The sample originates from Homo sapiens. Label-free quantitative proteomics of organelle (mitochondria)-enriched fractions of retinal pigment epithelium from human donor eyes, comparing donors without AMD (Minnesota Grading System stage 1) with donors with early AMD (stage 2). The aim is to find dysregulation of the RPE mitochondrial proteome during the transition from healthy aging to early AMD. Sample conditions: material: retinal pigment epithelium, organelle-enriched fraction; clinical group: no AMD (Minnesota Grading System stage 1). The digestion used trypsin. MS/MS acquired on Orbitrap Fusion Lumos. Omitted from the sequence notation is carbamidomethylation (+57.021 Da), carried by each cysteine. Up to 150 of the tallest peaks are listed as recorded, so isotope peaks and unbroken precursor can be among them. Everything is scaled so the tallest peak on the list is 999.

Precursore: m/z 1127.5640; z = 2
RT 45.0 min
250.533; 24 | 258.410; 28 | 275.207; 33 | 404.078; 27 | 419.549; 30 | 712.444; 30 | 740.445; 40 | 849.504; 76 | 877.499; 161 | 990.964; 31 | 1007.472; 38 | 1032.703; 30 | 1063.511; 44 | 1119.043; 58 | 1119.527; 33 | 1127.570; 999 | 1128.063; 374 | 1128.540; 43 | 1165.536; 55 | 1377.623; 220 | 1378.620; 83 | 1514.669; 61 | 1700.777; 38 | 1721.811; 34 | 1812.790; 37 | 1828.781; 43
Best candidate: KLALQWHPDNFQNEEEKK [90%]
Elemental formula: C101H152N28O31 | Matched intensity: 37% | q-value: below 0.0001 | Source protein: DnaJ homolog subfamily C member 3 (DNAJC3, Q13217) | Taxon: Homo sapiens | Residues the ladder does not order: L2-L4, P8-D9, N10-E14
Fragment matches:
275.207 → y2
712.444 → a6
740.445 → b6
849.504 → a7
877.499 → b7
1063.511 → y17²⁺
1119.043 → p-NH3²⁺
1165.536 → y9
1377.623 → y11
1378.620 → y11+i
1514.669 → y12
1700.777 → y13
1721.811 → b14
1828.781 → y14